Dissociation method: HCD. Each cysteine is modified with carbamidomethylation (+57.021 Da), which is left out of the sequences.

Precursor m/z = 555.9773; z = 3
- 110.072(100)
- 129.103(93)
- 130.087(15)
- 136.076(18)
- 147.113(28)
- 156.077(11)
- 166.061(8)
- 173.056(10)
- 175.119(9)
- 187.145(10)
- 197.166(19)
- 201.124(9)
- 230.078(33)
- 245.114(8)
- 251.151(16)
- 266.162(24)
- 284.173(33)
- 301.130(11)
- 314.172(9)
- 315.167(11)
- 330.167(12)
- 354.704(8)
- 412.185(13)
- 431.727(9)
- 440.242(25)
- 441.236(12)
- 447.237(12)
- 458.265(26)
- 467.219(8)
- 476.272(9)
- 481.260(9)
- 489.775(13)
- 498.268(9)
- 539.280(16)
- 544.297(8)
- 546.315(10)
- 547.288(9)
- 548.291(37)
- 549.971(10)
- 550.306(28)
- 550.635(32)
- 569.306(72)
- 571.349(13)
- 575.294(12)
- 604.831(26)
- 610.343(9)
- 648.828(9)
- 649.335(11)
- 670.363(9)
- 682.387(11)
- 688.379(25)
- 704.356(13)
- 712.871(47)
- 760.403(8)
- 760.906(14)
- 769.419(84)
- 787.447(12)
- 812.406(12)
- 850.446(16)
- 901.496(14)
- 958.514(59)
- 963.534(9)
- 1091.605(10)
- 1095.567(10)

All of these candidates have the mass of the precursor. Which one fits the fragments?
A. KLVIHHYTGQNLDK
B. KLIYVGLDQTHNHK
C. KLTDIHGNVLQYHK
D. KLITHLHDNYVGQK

Answer: C

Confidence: very strong
Fragment ions: imm(H) = 110.072, y1-H2O = 129.103, y13^2+ = 769.419, y8 = 958.514, y12^2+ = 712.871, y9^2+ = 548.291, y2 = 284.173, y1 = 147.113, parent-NH3^3+ = 550.306, y10^2+ = 604.831, b4 = 458.265, y5 = 688.379, b8^2+ = 440.242, y2-H2O = 266.162, imm(Y) = 136.076, int IH = 251.151, y1-NH3 = 130.087, y13-NH3^2+ = 760.906, y7 = 901.496, y12-NH3^2+ = 704.356, b9^2+ = 489.775, b5 = 571.349, y6 = 787.447, y3 = 447.237, b4-NH3 = 441.236, y4 = 575.294, int LTD = 330.167, int YH = 301.130, parent-H2O^3+ = 549.971, b10 = 1091.605, b10^2+ = 546.315, y9 = 1095.567, b8-NH3^2+ = 431.727, b9-NH3^2+ = 481.260, b11^2+ = 610.343, b6^2+ = 354.704, b13^2+ = 760.403